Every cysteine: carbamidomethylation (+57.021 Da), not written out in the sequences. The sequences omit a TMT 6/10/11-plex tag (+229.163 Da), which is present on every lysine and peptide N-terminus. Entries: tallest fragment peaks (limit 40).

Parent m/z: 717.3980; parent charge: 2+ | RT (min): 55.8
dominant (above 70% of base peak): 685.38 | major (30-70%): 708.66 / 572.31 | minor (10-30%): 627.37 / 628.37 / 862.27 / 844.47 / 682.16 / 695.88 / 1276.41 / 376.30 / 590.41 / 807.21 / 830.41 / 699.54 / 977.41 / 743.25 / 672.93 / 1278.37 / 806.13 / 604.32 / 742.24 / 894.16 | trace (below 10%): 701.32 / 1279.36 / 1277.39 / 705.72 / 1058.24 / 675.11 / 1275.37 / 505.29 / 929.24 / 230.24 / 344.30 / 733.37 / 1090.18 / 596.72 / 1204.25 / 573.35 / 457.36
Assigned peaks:
ion	m/z
y1 +K	376.30
y2 +E	505.29
y3 +V	604.32
y4 +E	733.37
y6 +DE	977.41
b1 +N	344.30
b2 +L	457.36
b3 +D	572.31
b4 +E	701.32
b5 +E	830.41
y5-H2O	844.47
prec-H2O 2+	708.66
b3 iso1	573.35
ID: NLDEEVEK (0.99)
Monoisotopic mass: 1432.7815 Da; Mass error: -0.1 ppm; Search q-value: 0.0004; From protein: Centrosomal protein of 83 kDa (CEP83, Q9Y592); Measured neutral mass: 1432.781 Da; Order taken from the database: none

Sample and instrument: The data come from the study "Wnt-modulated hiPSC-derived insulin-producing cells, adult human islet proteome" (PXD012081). Sample species: Homo sapiens. Recorded for this sample: run type: fraction series; material: hiPSC-derived pancreatic endocrine cells and adult pancreatic islets (mixed in TMT pool); extract: basic pH reversed-phase peptide fraction. Proteins were subjected to digestion with trypsin. The measurements used Orbitrap Fusion as the mass spectrometer and CID for fragmentation. Fragment m/z values are accurate only to about 0.5.